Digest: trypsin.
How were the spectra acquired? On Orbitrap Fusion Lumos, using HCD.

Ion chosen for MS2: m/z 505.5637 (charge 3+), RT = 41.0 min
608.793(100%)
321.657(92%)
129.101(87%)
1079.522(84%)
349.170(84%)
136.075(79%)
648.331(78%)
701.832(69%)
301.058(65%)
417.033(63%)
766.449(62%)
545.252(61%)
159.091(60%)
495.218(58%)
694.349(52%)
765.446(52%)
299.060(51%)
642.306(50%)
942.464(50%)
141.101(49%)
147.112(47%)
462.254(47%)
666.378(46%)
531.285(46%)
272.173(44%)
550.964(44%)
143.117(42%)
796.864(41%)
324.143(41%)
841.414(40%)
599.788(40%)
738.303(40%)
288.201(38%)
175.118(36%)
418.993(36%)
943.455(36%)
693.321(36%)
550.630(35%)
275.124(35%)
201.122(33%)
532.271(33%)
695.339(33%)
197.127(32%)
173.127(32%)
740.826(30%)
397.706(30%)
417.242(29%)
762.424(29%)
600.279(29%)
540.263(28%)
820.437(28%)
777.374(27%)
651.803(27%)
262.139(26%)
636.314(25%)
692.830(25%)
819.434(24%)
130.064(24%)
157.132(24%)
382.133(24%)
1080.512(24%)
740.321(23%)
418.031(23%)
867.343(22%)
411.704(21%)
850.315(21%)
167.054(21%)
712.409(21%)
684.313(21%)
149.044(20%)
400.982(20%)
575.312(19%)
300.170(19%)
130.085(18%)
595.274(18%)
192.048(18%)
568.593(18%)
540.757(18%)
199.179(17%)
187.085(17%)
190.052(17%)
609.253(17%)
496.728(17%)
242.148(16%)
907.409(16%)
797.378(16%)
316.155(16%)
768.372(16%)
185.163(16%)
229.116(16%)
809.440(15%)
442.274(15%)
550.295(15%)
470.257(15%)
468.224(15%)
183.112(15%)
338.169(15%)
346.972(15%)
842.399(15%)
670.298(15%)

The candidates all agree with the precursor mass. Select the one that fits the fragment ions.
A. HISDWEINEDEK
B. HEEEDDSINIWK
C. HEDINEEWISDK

HEDINEEWISDK, listed as C. Matches among the b and y ions: 1 for A, 1 for B and 10 for C.

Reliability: very high, 99%
Assignments:
  129.101 y1-18
  130.085 y1-17
  147.112 y1
  159.091 immonium W
  262.139 y2
  316.155 y5-17(2+)
  349.170 y3
  382.133 b3
  462.254 y4
  495.218 b4
  648.331 y5
  738.303 b6
  777.374 y6
  850.315 b7-17
  867.343 b7